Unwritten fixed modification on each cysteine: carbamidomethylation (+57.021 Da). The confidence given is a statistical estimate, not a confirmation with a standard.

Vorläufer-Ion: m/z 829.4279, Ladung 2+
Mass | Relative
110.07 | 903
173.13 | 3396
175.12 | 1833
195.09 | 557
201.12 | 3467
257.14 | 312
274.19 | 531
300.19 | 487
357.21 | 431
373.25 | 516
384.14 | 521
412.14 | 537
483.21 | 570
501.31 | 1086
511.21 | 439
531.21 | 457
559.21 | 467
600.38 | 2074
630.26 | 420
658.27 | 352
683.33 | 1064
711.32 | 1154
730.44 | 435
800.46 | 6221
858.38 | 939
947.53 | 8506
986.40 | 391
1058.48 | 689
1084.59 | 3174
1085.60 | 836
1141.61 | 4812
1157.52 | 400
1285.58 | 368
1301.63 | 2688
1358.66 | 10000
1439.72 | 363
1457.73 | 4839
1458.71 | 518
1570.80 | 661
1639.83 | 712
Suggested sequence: SLVGCGHFAEVQVVR [0.99]
Modifications: only the fixed ones
Elemental formula: C72H116N22O21S
Bonds covered: 13 of 14
Residues the ladder does not order: A9-E10
Explained peaks:
175.12 → y1
274.19 → y2
373.25 → y3
501.31 → y4
600.38 → y5
800.46 → y7
947.53 → y8
1084.59 → y9
1141.61 → y10
1301.63 → y11
1358.66 → y12
1457.73 → y13
1570.80 → y14
201.12 → b2
300.19 → b3
357.21 → b4
711.32 → b7
1058.48 → b10
1439.72 → y13-H2O
173.13 → a2
683.33 → a7
195.09 → GH internal
412.14 → GCGH internal
110.07 → imm H

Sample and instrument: Digestion was done with trypsin. The measurements were made on Orbitrap Fusion Lumos.